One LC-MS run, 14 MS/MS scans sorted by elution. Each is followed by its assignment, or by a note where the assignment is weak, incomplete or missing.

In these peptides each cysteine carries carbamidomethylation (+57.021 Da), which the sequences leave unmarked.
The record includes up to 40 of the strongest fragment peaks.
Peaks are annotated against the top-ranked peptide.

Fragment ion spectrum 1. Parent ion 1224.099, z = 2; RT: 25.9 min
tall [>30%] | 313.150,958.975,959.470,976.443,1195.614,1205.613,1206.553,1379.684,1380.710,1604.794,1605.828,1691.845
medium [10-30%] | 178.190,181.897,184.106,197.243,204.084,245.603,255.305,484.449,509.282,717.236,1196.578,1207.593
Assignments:
509.282 y4
1195.614 y10
1379.684 y12
1604.794 y14
1691.845 y15
958.975 y17++
313.150 internal PQS
959.470 y17++ 13C
First choice: DTLSNPQSPQPSPYNSPKPQHK [90%]
Elemental formula: C106H163N31O36 | Matched intensity: 49% | Protein's organism: Homo sapiens | Measured neutral mass: 2446.183 Da | Residues whose order the peaks leave open: D1-N5, P6-Q7, P9-Q10, P11-S12, P13-K18, P19-K22

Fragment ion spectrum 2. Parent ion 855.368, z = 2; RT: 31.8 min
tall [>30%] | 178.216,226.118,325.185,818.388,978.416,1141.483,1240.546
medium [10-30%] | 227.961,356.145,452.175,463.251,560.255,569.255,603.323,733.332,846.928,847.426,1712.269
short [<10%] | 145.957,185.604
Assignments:
463.251 y5
818.388 y8
978.416 y9
1141.483 y10
1240.546 y11
733.332 y13++
569.255 b5
452.175 b4-H2O
226.118 internal PQ
325.185 internal PQV
356.145 internal PEE
First choice: EDPQVYCPEETGGTK [90%]
Elemental formula: C71H108N18O29S | Matched intensity: 77% | Protein's organism: Homo sapiens | Measured neutral mass: 1708.721 Da | Residues whose order the peaks leave open: E1-D2, P3-Q4, P8-E10, T11-K15

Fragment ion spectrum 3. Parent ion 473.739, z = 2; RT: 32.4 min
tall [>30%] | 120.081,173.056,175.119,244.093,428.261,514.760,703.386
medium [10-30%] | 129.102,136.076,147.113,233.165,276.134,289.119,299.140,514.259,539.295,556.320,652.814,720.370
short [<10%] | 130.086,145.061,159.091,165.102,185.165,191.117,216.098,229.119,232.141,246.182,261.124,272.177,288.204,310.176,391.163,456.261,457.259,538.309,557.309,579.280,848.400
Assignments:
175.119 y1
232.141 y2
428.261 y4
556.320 y5
703.386 y6
173.056 b2
244.093 b3
391.163 b4
539.295 y5-NH3
145.061 a2
216.098 a3
276.134 internal FQ
120.081 F immonium
First choice: DGAFQPVGR [99%]
Elemental formula: C41H63N13O13 | Matched intensity: 55% | Protein's organism: Homo sapiens | Measured neutral mass: 945.463 Da | Residues whose order the peaks leave open: D1-G2, P6-V7

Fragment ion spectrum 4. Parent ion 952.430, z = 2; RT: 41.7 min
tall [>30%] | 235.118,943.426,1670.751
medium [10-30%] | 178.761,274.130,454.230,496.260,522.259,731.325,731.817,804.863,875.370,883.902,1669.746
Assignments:
496.260 y4
1669.746 y15
883.902 y16++
235.118 b2
274.130 b3-H2O
731.325 b14-H2O++
731.817 b14-NH3++
804.863 b15-H2O++
943.426 precursor-H2O++
454.230 internal PGLGE
1670.751 y15 13C
First choice: HPGLGEYAACQSHAFMK [60%] / another sequence or form [40%]
Measured neutral mass: 1902.845 Da

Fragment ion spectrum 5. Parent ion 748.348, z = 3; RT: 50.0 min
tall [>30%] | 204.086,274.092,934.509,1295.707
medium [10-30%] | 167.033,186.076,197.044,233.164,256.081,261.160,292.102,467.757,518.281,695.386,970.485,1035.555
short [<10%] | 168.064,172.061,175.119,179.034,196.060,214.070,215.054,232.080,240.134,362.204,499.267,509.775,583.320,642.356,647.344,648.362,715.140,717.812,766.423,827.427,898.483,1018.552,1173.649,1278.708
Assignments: no ion series assigned
First choice: not identified
Measured neutral mass: 2242.022 Da

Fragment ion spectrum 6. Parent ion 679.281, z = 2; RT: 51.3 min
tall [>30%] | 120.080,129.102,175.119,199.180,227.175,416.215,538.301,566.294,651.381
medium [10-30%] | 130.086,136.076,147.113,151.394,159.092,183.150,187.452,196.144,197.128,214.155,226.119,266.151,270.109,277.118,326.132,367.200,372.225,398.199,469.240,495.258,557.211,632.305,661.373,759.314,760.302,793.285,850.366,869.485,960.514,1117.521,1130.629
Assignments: no ion series assigned
First choice: unidentified
Measured neutral mass: 1356.547 Da

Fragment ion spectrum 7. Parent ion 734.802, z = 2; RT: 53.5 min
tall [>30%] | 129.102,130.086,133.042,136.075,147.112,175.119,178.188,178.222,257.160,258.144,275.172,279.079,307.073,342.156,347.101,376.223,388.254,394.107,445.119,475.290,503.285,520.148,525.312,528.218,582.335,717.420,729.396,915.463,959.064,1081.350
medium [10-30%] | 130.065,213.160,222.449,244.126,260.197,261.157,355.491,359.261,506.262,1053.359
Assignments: no ion series assigned
First choice: no confident match
Measured neutral mass: 1467.589 Da

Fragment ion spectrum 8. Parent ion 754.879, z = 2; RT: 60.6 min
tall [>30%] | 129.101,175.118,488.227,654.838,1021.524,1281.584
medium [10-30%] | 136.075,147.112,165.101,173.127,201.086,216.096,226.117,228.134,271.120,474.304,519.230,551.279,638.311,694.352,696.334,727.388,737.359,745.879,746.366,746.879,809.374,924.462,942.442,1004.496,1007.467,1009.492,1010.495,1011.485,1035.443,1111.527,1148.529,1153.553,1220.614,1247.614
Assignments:
175.118 y1
474.304 y4
924.462 y8
1021.524 y9
654.838 y11++
201.086 b2
488.227 b4
1035.443 b9
1148.529 b10
1247.614 b11
1004.496 y9-NH3
745.879 precursor-H2O++
746.366 precursor-NH3++
First choice: AEMRPSFSELVSR [99%]
Elemental formula: C64H105N19O21S | Matched intensity: 51% | Protein's organism: Homo sapiens | Measured neutral mass: 1507.743 Da | Residues whose order the peaks leave open: A1-E2, M3-R4, S6-E9

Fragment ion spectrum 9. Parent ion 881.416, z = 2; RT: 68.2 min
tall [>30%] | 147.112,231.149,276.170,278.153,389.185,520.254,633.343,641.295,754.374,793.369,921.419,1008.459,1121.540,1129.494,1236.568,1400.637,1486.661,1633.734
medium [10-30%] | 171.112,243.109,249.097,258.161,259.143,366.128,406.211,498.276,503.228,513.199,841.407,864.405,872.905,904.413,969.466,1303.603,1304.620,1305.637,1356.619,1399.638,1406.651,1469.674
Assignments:
147.112 y1
278.153 y2
406.211 y3
520.254 y4
633.343 y5
793.369 y6
921.419 y7
1008.459 y8
1121.540 y9
1236.568 y10
1399.638 y11
1486.661 y12
1633.734 y13
276.170 b2
641.295 b5
754.374 b6
841.407 b7
969.466 b8
1129.494 b9
1356.619 b11
389.185 y3-NH3
503.228 y4-NH3
258.161 b2-H2O
259.143 b2-NH3
872.905 precursor-NH3++
243.109 internal NQ
366.128 internal SYD
513.199 internal FSYD
1400.637 y11 13C
First choice: KFSYDLSQCINQMK [99%]
Elemental formula: C76H120N20O24S2 | Matched intensity: 83% | Protein's organism: Homo sapiens | Measured neutral mass: 1760.817 Da | Residues whose order the peaks leave open: none

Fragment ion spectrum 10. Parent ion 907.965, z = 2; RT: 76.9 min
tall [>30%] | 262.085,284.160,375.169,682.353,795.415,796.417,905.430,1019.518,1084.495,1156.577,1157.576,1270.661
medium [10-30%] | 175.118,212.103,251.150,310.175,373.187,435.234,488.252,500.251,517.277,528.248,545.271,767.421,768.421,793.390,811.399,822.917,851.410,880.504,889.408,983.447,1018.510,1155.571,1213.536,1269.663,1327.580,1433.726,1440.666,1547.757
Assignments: no ion series assigned
First choice: unidentified
Measured neutral mass: 1813.915 Da
A peptide near this m/z would explain some peaks: TCLLNETGDEPFQYK (2+), giving b2 262.085, y2 310.175, b3 375.169, b4 488.252, y5 682.353, y6 811.399, b8 889.408, y8 983.447, y9 1084.495, y10 1213.536, y11 1327.580, y12 1440.666

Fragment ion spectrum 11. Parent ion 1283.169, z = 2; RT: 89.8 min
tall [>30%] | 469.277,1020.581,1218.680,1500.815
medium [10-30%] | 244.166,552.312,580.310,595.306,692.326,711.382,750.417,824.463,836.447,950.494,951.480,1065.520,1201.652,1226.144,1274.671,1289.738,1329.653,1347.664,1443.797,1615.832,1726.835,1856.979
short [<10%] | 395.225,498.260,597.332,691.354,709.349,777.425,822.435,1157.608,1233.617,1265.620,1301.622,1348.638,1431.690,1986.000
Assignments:
244.166 y2
469.277 y5
597.332 y6
711.382 y7
824.463 y8
1020.581 y10
1218.680 y12
1443.797 y15
1500.815 y16
1615.832 y17
1856.979 y19
1226.144 y25++
580.310 b6
709.349 b7
822.435 b8
950.494 b9
1065.520 b10
1347.664 b14
1201.652 y12-NH3
692.326 b7-NH3
1329.653 b14-H2O
552.312 a6
1274.671 precursor-NH3++
395.225 internal PTPV
595.306 internal PGPTLE
First choice: NPGPTLELQDGPGAPTPVLNQPGAPK [99%]
Elemental formula: C113H181N31O37 | Matched intensity: 80% | Protein's organism: Homo sapiens | Measured neutral mass: 2564.323 Da | Residues whose order the peaks leave open: P2-L6, P12-A14, P15-T16, P17-V18, P22-A24, P25-K26

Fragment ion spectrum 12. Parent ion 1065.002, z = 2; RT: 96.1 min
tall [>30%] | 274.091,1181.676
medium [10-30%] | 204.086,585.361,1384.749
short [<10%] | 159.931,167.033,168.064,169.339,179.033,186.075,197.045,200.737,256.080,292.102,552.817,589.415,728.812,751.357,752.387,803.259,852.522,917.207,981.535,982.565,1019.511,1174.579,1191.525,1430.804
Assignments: no ion series assigned
First choice: no confident match
Measured neutral mass: 2127.989 Da

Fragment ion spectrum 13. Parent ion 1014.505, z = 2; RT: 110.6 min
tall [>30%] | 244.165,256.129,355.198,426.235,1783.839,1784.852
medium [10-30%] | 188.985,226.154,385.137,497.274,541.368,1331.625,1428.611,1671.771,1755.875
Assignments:
244.165 y2
1671.771 b15
1784.852 b16
226.154 y2-H2O
First choice: YNPKYSVANDTGFVDIPK [60%] / another sequence or form [40%]
Measured neutral mass: 2026.995 Da

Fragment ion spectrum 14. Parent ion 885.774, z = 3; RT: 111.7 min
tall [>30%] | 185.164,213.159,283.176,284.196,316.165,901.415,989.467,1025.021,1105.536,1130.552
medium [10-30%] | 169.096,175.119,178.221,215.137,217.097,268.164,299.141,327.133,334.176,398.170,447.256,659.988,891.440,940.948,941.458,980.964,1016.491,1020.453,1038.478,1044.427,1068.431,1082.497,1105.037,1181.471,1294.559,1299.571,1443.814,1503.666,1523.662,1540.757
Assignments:
901.415 y7
1038.478 y8
891.440 y14++
1025.021 y17++
1105.037 y18++
334.176 b3
447.256 b4
217.097 b2-H2O
316.165 b3-H2O
268.164 internal PAV
1105.536 y18++ 13C
First choice: FSVICPAVLQQLNFHPCEDRPK [90%]
Elemental formula: C118H183N33O33S2 | Matched intensity: 31% | Protein's organism: Homo sapiens | Measured neutral mass: 2654.300 Da | Residues whose order the peaks leave open: F1-V3, P6-V8, L9-F14, P16-K22
Likely co-fragmented peptide: VLALPGKPPFLTQLHSCFQTMDR (3+), giving y1 175.119, b2 213.159, b3 284.196, y8 1044.427, y10 1294.559, y12 1523.662

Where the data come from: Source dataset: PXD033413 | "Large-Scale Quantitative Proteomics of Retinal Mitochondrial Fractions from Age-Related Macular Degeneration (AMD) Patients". The sample was taken from Homo sapiens. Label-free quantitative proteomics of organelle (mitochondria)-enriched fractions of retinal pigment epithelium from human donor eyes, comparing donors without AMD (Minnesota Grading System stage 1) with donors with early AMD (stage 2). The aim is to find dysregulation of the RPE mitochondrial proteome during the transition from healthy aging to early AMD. The digesting enzyme was trypsin. Which instrument? Orbitrap Fusion Lumos.